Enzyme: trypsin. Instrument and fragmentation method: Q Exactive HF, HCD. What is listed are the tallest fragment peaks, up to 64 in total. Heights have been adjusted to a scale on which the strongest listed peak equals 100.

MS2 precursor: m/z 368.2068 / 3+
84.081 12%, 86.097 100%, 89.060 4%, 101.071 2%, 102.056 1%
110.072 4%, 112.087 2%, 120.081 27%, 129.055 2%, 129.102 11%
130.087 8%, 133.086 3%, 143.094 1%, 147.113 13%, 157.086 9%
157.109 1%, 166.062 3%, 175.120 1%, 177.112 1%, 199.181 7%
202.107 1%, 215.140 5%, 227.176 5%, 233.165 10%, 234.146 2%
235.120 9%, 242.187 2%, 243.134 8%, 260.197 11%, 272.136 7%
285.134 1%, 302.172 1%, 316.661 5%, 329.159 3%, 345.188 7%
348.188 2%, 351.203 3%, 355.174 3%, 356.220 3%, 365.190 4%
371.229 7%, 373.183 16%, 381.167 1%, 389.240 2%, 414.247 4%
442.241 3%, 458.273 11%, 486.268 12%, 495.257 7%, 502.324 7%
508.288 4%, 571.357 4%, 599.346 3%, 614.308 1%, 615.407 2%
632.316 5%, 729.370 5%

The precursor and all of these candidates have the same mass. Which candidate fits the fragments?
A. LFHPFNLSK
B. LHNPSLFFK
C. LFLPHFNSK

LFLPHFNSK, listed as C. Ion types: b and y; matched: 3 for A, 3 for B and 8 for C.

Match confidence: confident
Explained peaks: 84.081: imm K-NH3, 86.097: imm L/I, 110.072: imm H, 120.081: imm F, 129.102: y(1)-H2O, 130.087: y(1)-NH3, 147.113: y(1), 233.165: a(2), 234.146: y(2), 235.120: internal-PH, 285.134: internal-HF, 316.661: y(5)++, 348.188: y(3), 365.190: y(6)++, 495.257: y(4), 614.308: y(5)-H2O, 632.316: y(5), 729.370: y(6)